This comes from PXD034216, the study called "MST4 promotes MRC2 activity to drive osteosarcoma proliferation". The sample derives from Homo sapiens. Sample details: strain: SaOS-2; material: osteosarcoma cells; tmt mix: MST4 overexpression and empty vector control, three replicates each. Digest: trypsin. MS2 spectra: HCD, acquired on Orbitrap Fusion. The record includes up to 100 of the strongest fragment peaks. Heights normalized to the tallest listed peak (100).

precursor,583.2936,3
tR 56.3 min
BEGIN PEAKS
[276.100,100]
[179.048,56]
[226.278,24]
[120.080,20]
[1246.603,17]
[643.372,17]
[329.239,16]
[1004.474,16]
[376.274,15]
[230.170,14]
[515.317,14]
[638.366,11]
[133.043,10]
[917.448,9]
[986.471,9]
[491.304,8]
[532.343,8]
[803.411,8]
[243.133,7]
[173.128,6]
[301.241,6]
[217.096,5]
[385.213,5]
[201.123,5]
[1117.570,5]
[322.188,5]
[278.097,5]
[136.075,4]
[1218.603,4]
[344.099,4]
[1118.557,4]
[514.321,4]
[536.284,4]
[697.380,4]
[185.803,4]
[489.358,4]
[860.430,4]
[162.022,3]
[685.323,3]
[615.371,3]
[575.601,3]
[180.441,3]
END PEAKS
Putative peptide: (+229.16)-VWQC(+57.02)GGSLEIIPC(+57.02) (0.99)
Precursor mass error: -2.6 ppm
Explained intensity: 68%
Cleavages seen: 11 of 12
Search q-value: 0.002
From protein: Polypeptide N-acetylgalactosaminyltransferase 2 (GALNT2, Q10471)
Protein positions: 342-354
Taxon: Homo sapiens
Observed mass: 1746.859 Da
Termini: one end was not made by the enzyme
Peak annotations: 276.100 (y2); 179.048 (y1); 1246.603 (b9); 643.372 (b3); 329.239 (b1); 1004.474 (b7); 230.170 (tag ion); 515.317 (b2); 133.043 (imm. C(cam)); 917.448 (b6); 986.471 (b7-H2O); 803.411 (b4); 243.133 (internal-LE); 173.128 (internal-SL-CO); 301.241 (a1); 201.123 (internal-SL); 1117.570 (b8); 860.430 (b5); 615.371 (a3)